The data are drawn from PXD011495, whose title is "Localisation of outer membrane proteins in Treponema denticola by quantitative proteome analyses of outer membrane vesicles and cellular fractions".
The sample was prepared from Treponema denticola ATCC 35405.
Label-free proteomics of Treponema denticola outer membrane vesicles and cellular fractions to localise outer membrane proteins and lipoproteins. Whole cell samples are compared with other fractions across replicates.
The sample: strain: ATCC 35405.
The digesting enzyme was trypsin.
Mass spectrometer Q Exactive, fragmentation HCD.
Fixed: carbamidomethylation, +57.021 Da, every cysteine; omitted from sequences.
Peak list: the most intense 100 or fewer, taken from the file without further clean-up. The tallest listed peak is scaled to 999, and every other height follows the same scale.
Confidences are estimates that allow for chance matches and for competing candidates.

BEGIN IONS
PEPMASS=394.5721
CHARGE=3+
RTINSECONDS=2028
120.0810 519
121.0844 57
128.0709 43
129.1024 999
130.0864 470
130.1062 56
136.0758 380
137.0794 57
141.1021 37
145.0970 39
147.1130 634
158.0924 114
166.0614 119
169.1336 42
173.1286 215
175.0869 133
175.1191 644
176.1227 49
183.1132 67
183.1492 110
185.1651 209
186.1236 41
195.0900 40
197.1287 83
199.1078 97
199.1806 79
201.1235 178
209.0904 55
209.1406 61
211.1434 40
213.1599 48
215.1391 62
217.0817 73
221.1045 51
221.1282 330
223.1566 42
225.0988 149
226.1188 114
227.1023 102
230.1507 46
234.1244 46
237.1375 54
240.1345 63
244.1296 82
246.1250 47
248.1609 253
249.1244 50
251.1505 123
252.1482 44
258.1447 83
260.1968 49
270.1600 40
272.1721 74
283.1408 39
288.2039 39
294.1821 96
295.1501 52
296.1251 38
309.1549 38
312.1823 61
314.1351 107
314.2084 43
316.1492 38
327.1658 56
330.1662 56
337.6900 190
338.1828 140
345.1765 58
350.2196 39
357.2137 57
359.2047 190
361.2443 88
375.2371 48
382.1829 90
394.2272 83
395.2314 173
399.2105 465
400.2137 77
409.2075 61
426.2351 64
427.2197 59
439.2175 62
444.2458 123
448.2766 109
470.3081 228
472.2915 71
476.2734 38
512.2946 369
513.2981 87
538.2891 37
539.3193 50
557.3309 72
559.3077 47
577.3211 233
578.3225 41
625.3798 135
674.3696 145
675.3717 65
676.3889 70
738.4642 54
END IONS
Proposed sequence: DKTVIIISHR
Confidence: 0.98
Competing matches: none
Modifications: none
Theoretical neutral mass: 1180.6928 Da
Precursor error: +1.4 ppm
Explained intensity: 26%
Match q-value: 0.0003
Protein match: ABC transporter, ATP-binding/permease protein (TDE_0818, Q73PI1)
Residues: 515-524
Taxon: Treponema denticola
Measured neutral mass: 1180.694 Da
Peak identities: 158.0924 y1-NH3; 175.1191 y1; 176.1227 y1 iso1; 226.1188 b2-H2O; 227.1023 b2-NH3; 244.1296 b2; 270.1600 b5-H2O++; 295.1501 y2-NH3; 312.1823 y2; 314.2084 internal-TVI; 327.1658 b3-H2O; 338.1828 internal-ISH; 345.1765 b3; 382.1829 y3-NH3; 399.2105 y3; 400.2137 y3 iso1; 426.2351 b4-H2O; 427.2197 b4-NH3; 444.2458 b4; 512.2946 y4; 513.2981 y4 iso1; 539.3193 b5-H2O; 557.3309 b5; 625.3798 y5; 738.4642 y6